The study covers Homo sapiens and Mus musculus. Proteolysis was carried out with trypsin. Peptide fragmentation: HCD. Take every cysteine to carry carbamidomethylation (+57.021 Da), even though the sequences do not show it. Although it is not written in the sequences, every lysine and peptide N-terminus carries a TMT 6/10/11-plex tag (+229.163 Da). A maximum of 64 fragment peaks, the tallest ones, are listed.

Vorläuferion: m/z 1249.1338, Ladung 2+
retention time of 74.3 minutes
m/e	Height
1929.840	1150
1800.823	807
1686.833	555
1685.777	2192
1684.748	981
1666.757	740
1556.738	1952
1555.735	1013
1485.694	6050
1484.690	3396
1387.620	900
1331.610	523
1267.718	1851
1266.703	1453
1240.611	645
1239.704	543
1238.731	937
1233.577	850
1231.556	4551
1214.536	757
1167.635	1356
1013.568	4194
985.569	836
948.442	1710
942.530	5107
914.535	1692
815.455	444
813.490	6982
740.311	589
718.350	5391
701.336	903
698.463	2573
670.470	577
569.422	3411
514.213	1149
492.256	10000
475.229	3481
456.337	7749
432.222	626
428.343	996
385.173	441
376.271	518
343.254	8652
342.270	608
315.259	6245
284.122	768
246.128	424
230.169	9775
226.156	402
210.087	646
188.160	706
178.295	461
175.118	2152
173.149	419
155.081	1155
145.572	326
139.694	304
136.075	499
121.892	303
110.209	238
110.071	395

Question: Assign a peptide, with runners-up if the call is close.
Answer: ILLEDEAPGVPGETEPEPGYR - near certain, 99%

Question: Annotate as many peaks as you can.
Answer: imm. Y 136.075; int. PG 155.081; y_1 175.118; cleaved tag 230.169; int. PGE 284.122; a_1 315.259; b_1 343.254; int. PGET 385.173; a_2 428.343; b_2 456.337; y_4-17 475.229; y_4 492.256; int. PGETE 514.213; b_3 569.422; a_4 670.470; b_4 698.463; y_6 718.350; b_5 813.490; a_6 914.535; b_6 942.530; y_8 948.442; a_7 985.569; b_7 1013.568; b_9 1167.635; y_11-17 1214.536; y_11 1231.556; parent-17^2 1240.611; b_10 1266.703; y_14 1484.690; y_14 M+1 1485.694; y_15 1555.735; y_16-18 1666.757

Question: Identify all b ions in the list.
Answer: b1, b2, b3, b4, b5, b6, b7, b9 and b10.

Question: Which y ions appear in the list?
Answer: y1, y4, y6, y8, y11, y14 and y15.